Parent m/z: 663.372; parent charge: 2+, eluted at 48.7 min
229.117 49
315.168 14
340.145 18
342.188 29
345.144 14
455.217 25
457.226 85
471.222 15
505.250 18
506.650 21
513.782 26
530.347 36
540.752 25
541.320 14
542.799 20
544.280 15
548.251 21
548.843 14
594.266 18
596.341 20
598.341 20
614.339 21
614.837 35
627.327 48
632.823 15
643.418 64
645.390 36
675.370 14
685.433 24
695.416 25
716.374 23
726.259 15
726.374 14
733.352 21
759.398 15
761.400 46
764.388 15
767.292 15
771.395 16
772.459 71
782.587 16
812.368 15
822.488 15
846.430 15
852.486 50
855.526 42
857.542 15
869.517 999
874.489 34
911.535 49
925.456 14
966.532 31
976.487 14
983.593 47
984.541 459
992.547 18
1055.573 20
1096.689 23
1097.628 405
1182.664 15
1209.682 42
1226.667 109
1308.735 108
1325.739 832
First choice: VELDPEIQKVR
Conf.: low, 50%
Competing matches: VEIDPEIQKVR - low, 50%
The I/L forms fit the peaks equally well.
Neutral mass: 1324.729 Da
Peak labels for the leading candidate: [(229.117, "b2+"), (457.226, "b4+"), (596.341, "int(PEIQK)"), (643.418, "y5+"), (772.459, "y6+"), (852.486, "y7-NH3+"), (869.517, "y7+"), (966.532, "y8-H2O+"), (984.541, "y8+"), (1097.628, "y9+"), (1226.667, "y10+"), (1325.739, "parent+")]

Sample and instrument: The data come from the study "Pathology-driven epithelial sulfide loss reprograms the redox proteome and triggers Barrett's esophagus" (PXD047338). The sample analysed here came from Homo sapiens. Sample details: material: esophageal biopsy. Peptides were generated by digestion with trypsin. For these measurements the instrument was timsTOF Pro 2.